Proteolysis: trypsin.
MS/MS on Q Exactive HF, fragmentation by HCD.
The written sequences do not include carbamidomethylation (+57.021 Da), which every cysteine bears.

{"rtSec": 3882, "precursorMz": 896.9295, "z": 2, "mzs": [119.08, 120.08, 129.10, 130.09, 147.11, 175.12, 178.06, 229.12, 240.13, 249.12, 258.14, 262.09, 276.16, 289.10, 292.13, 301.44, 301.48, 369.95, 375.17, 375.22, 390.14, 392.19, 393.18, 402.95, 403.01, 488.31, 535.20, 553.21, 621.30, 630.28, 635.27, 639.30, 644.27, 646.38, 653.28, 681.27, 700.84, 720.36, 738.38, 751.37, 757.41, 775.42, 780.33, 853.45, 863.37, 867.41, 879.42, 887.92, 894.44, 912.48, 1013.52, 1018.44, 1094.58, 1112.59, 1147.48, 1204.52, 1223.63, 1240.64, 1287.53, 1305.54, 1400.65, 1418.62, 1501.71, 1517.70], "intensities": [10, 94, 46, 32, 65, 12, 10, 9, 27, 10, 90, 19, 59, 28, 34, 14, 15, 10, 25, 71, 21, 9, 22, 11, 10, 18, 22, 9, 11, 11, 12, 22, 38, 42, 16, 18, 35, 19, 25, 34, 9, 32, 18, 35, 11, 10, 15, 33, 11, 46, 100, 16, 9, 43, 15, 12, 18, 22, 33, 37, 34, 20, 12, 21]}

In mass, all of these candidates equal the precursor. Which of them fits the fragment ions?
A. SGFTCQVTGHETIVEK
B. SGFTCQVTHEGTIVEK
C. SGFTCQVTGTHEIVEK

B (SGFTCQVTHEGTIVEK). Series b and y, matched ions: 21 for A, 25 for B and 20 for C.

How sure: 99%
Fragment matches:
147.11  y1
276.16  y2
375.22  y3
488.31  y4
646.38  y6
775.42  y7
912.48  y8
1013.52  y9
1112.59  y10
1240.64  y11
700.84  y12^2+
1501.71  y13
751.37  y13^2+
292.13  b3
393.18  b4
553.21  b5
681.27  b6
780.33  b7
1018.44  b9
1147.48  b10
1204.52  b11
1305.54  b12
653.28  b12^2+
1418.62  b13
1517.70  b14
129.10  y1-H2O
130.09  y1-NH3
258.14  y2-H2O
757.41  y7-H2O
1094.58  y10-H2O
1223.63  y11-NH3
375.17  b4-H2O
535.20  b5-H2O
863.37  b8-H2O
1287.53  b12-H2O
644.27  b12-H2O^2+
1400.65  b13-H2O
887.92  prec-H2O^2+
229.12  internal VE
249.12  internal FT
262.09  internal TC
289.10  internal CQ
390.14  internal TCQ
120.08  immonium F